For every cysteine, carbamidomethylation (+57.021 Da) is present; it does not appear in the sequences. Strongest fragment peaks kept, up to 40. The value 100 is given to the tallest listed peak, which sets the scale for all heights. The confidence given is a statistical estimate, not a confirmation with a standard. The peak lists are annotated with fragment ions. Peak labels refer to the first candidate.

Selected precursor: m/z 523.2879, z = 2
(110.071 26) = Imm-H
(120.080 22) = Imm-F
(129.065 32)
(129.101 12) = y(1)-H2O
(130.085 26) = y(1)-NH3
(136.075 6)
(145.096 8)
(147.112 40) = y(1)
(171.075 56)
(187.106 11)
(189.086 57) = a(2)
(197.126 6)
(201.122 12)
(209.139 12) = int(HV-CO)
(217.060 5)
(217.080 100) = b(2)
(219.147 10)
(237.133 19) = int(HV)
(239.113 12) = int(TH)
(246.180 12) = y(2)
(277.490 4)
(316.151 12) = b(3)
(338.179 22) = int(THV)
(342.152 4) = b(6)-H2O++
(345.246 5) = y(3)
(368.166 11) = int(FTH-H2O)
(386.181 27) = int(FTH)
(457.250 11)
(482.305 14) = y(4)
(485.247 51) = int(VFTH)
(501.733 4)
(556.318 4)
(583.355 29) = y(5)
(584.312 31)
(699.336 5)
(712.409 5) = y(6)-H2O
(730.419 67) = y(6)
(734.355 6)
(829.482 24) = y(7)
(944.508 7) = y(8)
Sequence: TDVFTHVVK 99%
Modifications: none
Chemical formula: C48H76N12O14
Theoretical neutral mass: 1044.5604 Da
Error: +0.8 ppm
Bond coverage: 8 of 8
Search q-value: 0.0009
From protein: alcohol dehydrogenase (DASC09_031580, A0AAV5QNU6)
Position in protein: 305-313
Specificity: one end was not made by the enzyme
Stretches of unproven order: none

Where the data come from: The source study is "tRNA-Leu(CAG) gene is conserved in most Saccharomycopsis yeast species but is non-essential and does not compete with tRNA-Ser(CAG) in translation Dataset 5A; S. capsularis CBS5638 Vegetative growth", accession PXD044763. Taxonomy: Saccharomycopsis capsularis. Conditions of this sample: strain: CBS5638; material: cells; time: 3 days (vegetative growth); medium: YPD agar. Peptides were produced with trypsin as the protease. Spectrometer: Q Exactive. The software merged each recognised isotope cluster into one peak at charge 1.